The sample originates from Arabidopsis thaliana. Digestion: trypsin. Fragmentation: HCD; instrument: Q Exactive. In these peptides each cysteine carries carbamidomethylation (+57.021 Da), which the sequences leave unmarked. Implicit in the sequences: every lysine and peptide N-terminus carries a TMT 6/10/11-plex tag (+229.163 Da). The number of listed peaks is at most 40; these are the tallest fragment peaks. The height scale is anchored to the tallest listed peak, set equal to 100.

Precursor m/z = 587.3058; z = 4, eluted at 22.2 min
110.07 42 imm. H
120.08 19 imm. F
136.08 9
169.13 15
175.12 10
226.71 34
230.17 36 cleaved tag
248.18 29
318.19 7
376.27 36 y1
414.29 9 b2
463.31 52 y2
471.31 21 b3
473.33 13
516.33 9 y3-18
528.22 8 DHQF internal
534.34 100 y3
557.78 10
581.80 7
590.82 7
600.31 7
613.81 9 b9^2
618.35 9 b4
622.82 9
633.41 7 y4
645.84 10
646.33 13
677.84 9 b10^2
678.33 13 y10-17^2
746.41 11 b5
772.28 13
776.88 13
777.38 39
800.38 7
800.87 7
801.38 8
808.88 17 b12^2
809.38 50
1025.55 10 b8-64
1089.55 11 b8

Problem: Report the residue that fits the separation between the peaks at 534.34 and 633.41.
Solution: Gap 99.07: valine (V), residue mass 99.07.

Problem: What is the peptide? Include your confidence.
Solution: AIGM[Oxidation]QVEDHQFDPVASK 99%

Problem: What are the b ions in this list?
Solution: b2, b3, b4, b5, b8, b9, b10 and b12.